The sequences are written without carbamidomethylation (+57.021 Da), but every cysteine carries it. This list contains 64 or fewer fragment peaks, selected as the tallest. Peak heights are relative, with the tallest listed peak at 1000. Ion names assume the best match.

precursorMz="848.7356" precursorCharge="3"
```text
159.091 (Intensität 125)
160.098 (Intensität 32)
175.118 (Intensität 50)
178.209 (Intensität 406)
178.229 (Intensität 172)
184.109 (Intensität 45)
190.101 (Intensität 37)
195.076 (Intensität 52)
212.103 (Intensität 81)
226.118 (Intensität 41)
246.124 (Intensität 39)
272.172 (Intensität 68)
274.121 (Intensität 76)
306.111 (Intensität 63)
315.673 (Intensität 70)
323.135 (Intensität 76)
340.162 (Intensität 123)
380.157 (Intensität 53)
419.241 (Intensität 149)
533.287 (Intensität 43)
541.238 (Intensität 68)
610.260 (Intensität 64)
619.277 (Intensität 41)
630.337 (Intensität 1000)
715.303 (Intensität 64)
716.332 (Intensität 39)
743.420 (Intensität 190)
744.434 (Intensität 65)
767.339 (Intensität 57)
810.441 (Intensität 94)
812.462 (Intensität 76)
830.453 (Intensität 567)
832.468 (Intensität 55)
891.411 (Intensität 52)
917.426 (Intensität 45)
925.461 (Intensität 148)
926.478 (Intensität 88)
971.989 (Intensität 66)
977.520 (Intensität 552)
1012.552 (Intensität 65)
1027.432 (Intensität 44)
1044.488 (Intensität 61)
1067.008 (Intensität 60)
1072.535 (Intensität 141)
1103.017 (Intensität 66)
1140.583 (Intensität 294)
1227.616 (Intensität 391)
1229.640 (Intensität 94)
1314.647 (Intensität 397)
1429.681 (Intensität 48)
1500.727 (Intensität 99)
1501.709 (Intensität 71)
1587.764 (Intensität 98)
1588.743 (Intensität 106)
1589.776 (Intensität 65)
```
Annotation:
immonium W 159.091
y1 175.118
a2 184.109
b2-NH3 195.076
b2 212.103
int. PQ 226.118
int. SW-CO 246.124
int. SW 274.121
y5(2+) 315.673
b3-NH3 323.135
b3 340.162
b4-NH3 380.157
y3 419.241
y4 533.287
b6 541.238
b7-H2O 610.260
y5 630.337
b8 715.303
y6 743.420
y7 830.453
y8 977.520
y19(2+) 1103.017
y9 1140.583
y10 1227.616
y11 1314.647
y12 1500.727
y13 1587.764
What it could be:
* NPQGGSSSK(+114.04)SWSSYFSLPNPFR (very strong, 99%)
Mods: a diglycine remnant of ubiquitin on K9
Chemical formula: C113H162N32O36
Monoisotopic mass: 2543.1829 Da
Precursor error: +0.8 ppm
Bond coverage: 16 of 21
From protein: Insulin receptor substrate 4 (IRS4, O14654)
Species: Homo sapiens
Precursor neutral mass: 2543.185 Da
Order not fixed by the main ion series: N1-P2, G4-S6, P20-F21

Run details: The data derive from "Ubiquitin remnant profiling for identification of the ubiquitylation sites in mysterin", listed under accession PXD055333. Organism of origin: Homo sapiens. Recorded for this sample: strain: HEK293T; material: cells; genotype: mysterin RING finger and RZ finger mutant (H4014N/H4509A) overexpression; extract: K-ε-GG ubiquitin remnant peptide enrichment. The sample was digested using trypsin. Spectra were recorded on Orbitrap Fusion Lumos using HCD fragmentation.